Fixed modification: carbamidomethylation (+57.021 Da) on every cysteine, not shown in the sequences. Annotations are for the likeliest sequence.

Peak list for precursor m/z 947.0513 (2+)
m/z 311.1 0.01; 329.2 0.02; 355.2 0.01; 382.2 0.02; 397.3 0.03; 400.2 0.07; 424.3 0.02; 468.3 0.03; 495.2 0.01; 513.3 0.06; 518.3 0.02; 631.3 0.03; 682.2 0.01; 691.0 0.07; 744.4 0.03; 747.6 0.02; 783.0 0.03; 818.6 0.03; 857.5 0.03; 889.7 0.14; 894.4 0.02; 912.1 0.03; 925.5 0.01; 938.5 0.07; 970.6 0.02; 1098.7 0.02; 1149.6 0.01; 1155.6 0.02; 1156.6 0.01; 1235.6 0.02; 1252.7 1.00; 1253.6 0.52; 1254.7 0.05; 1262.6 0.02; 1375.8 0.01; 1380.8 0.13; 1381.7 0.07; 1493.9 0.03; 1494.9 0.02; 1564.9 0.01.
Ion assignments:
* 329.2 = b4
* 400.2 = b5
* 495.2 = b6-H2O
* 513.3 = b6
* 631.3 = y5
* 691.0 = y12^2
* 744.4 = y6
* 783.0 = y14^2
* 818.6 = y15^2
* 857.5 = y7
* 889.7 = y17^2
* 970.6 = y8
* 1149.6 = b12
* 1155.6 = y10
* 1156.6 = y10 isotope
* 1235.6 = y11-NH3
* 1252.7 = y11
* 1253.6 = y11 isotope
* 1375.8 = b14
* 1380.8 = y12
* 1381.7 = y12 isotope
* 1493.9 = y13
* 1494.9 = y13 isotope
Peptide candidates:
  DAAAALKPGQILLLQNTR (99%)
Intensity explained: 86%; Taxon: Eubacterium limosum

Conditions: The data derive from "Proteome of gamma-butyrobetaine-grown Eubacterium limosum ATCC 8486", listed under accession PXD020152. Sample: Eubacterium limosum. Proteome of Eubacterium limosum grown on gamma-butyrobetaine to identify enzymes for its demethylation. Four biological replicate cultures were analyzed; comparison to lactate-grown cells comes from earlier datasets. The sample: strain: ATCC 8486; genome: CP019962.1; material: cells; treatment: gamma-butyrobetaine as growth substrate; dose: 50 mM; medium: defined anaerobic low salt medium. The sample was digested using trypsin. Mass spectrometer used: Orbitrap Fusion. Fragments were measured at unit resolution, so match them within 0.5 m/z.